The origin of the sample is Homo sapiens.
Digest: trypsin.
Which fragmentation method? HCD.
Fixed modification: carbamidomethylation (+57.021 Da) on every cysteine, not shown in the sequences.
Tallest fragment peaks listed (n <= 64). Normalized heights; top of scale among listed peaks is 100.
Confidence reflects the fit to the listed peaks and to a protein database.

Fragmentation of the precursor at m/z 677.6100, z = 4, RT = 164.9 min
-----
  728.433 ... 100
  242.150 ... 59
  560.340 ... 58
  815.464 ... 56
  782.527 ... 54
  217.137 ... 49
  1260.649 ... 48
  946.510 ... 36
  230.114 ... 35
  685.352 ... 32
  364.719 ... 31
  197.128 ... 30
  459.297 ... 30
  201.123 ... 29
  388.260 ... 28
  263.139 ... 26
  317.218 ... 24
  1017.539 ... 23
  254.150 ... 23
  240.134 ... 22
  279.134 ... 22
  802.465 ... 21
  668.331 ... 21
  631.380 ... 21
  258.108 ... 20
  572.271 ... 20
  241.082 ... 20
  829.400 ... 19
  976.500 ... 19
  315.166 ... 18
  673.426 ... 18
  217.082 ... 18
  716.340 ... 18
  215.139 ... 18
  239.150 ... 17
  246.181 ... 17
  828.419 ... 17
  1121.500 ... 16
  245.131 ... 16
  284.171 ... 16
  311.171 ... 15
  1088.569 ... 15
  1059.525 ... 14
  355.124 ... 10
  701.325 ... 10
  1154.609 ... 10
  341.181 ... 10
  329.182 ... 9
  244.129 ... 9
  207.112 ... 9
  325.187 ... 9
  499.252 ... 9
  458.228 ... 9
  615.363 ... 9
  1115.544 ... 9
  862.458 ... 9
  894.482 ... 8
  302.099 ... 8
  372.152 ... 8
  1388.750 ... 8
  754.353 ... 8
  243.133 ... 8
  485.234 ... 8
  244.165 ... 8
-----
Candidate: SLQENIAYGLTQKPTMEEITAAAVK at M+1 90%
Modified residues: none | Formula: C118H196N30O40S | Calculated mass: 2705.3946 Da | Matched intensity: 34% | Taxon: Homo sapiens
Peak annotations: 242.15: internal AAV | 560.34: y6 | 1260.65: y12 | 685.35: b6 | 459.30: y5 | 201.12: b2 | 317.22: y3 | 802.47: y8 | 668.33: b6-NH3 | 572.27: b5 | 315.17: internal TAAA | 673.43: y7 | 246.18: y2 | 311.17: b3-H2O | 329.18: b3 | 244.13: internal TAA | 458.23: b4 | 894.48: y17++ | 372.15: internal QEN | 1388.75: y13 | 485.23: internal LQEN